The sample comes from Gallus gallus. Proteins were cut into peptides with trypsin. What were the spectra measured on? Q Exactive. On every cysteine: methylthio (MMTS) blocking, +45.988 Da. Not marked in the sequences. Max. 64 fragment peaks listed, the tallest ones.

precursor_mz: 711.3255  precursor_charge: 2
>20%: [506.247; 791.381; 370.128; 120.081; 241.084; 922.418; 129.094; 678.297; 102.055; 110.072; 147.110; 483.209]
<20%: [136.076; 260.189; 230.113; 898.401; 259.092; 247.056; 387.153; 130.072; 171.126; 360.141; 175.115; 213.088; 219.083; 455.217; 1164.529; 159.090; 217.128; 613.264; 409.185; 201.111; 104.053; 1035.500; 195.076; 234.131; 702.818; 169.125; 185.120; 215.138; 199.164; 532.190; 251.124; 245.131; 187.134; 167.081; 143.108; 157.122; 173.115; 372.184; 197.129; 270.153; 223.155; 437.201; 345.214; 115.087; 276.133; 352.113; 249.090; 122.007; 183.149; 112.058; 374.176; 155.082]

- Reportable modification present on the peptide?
  No reportable modification.

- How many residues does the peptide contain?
  It contains 12 residues.

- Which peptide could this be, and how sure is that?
  QEELMLGDPCLK (almost certain)

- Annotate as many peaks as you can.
  m/z 506.25: y(4)
m/z 791.38: y(7)
m/z 370.13: b(3)-NH3
m/z 241.08: b(2)-NH3
m/z 922.42: y(8)
m/z 678.30: y(6)
m/z 102.06: immonium E
m/z 147.11: y(1)
m/z 483.21: b(4)-NH3
m/z 230.11: a(2)
m/z 898.40: b(8)-H2O
m/z 259.09: int(EE)
m/z 247.06: int(PC)
m/z 387.15: b(3)
m/z 360.14: int(PCL)
m/z 213.09: int(DP)
m/z 1164.53: y(10)
m/z 613.26: b(5)-H2O
m/z 104.05: immonium M
m/z 1035.50: y(9)
m/z 702.82: precursor-NH3^2
m/z 245.13: int(LM)
m/z 374.18: int(ELM)

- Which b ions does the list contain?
  b3.

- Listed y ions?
  y1, y4, y6, y7, y8, y9 and y10.

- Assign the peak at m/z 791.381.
  Peak at m/z 791.381, assigned y(7): the last 7 residues (LGDPCLK), charge 1+.